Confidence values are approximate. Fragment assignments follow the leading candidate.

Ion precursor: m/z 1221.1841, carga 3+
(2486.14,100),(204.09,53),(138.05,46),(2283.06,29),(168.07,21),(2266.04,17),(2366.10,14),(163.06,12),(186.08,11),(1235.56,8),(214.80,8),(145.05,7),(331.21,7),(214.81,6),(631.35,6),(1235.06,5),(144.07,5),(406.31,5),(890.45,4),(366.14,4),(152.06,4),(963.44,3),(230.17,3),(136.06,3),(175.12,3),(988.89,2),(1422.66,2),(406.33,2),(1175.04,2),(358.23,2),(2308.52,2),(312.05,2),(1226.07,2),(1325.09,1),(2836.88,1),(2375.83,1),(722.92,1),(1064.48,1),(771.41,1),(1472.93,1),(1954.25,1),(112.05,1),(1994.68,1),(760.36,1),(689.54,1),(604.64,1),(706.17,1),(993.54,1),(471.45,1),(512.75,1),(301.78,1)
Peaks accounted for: {"y1": 175.12, "y3": 331.21, "y6": 631.35, "y8": 890.45, "y12": 1422.66, "b1": 358.23, "b4": 760.36, "oxonium HexNAc fragment": 138.05, "oxonium HexNAc fragment": 144.07, "oxonium HexNAc-2H2O": 168.07, "oxonium HexNAc-H2O": 186.08, "oxonium HexNAc": 204.09, "oxonium HexHexNAc": 366.14, "Y0": 2283.06, "Y1": 2486.14, "intact tag": 230.17}
Peptide: (+229.16)-QC(+57.02)N(+1378.48)QTSVC(+57.02)WC(+57.02)VNSVGVR
How sure: very likely
Could also be: none
Modified residues: a TMT 6/10/11-plex tag on the N-terminus, carbamidomethylation on C2, an N-glycan of composition HexNAc2Hex6 on N3, carbamidomethylation on C8 and carbamidomethylation on C10 | Formula: C142[13C]4H238N31[15N]O70S3 | Monoisotopic mass: 3660.5314 Da | Error: -0.3 ppm | Explained intensity: 71% | Bond coverage: 7 of 16 | From protein: Tumor-associated calcium signal transducer 2 (TACSTD2, P09758) | Species: Homo sapiens

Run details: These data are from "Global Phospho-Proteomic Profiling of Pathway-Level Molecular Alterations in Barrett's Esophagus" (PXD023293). The origin of the sample is Homo sapiens. Sample conditions: material: esophageal biopsy; multiplexed: Barrett's esophagus, paired adjacent normal and non-Barrett's control biopsies. Proteolysis: trypsin. Spectra from Q Exactive HF-X. Processing: isotope clusters collapsed and converted to charge 1; other peaks left as measured.